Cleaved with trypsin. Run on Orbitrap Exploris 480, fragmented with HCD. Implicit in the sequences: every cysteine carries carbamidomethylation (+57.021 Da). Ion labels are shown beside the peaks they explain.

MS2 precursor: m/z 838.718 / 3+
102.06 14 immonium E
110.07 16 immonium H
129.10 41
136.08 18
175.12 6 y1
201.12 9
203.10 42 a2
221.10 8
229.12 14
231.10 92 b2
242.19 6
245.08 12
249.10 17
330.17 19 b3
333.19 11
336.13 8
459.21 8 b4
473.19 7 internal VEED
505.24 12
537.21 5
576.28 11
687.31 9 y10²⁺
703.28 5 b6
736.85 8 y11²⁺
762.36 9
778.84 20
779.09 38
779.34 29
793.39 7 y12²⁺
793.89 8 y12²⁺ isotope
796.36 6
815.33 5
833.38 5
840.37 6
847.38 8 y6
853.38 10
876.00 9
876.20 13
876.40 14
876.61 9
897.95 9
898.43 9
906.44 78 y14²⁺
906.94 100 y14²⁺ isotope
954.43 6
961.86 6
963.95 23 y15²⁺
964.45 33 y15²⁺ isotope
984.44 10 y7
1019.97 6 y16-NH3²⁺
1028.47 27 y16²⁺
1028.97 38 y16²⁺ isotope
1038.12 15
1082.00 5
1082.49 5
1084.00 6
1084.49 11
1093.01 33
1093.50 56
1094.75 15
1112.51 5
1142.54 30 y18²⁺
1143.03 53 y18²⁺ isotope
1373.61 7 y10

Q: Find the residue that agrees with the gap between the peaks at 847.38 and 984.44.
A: The gap is 137.06, which matches histidine (H), residue mass 137.06.

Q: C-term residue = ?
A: Arginine, i.e. R.

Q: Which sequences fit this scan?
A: TEVEEDPELVTCKHQCQQQR (almost certain, 99%)

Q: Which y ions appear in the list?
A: y1, y6, y7, y10, y11, y12, y14, y15, y16 and y18.